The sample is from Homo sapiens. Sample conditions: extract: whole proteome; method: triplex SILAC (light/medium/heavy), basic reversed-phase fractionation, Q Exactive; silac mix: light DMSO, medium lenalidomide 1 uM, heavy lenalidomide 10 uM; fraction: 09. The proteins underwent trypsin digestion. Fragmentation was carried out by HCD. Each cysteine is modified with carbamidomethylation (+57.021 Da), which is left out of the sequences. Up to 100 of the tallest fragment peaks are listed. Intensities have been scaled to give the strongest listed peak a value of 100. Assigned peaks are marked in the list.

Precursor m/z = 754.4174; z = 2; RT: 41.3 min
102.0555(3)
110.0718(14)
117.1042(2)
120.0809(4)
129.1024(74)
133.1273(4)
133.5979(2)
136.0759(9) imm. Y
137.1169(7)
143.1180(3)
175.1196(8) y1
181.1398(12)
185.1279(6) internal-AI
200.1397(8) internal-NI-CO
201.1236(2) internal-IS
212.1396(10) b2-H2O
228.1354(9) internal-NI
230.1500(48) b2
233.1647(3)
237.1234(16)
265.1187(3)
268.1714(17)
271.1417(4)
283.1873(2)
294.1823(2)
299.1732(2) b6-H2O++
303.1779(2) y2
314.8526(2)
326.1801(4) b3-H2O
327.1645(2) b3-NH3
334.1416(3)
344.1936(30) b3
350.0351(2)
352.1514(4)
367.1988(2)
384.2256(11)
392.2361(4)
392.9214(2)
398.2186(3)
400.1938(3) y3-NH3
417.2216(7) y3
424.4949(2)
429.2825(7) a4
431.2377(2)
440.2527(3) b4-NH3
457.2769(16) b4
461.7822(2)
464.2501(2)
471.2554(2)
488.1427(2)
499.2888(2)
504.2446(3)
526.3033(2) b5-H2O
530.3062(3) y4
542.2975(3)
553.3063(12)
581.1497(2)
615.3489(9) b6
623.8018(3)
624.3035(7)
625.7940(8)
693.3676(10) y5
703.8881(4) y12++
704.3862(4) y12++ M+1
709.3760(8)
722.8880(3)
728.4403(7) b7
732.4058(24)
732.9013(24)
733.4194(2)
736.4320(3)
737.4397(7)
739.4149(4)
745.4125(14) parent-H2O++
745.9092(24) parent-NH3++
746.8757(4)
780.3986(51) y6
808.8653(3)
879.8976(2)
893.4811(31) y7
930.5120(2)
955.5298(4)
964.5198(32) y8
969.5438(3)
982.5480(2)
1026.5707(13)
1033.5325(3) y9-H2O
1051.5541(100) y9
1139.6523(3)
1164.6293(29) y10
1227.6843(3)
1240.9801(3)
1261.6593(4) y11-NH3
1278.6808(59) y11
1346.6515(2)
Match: TKNISAISYINQR
ID confidence: 0.99
Modified residues: none; Chemical formula: C65H110N20O21; Monoisotopic mass: 1506.8154 Da; Error: +3.2 ppm; Intensity explained: 60%; Order not shown by the fragments: none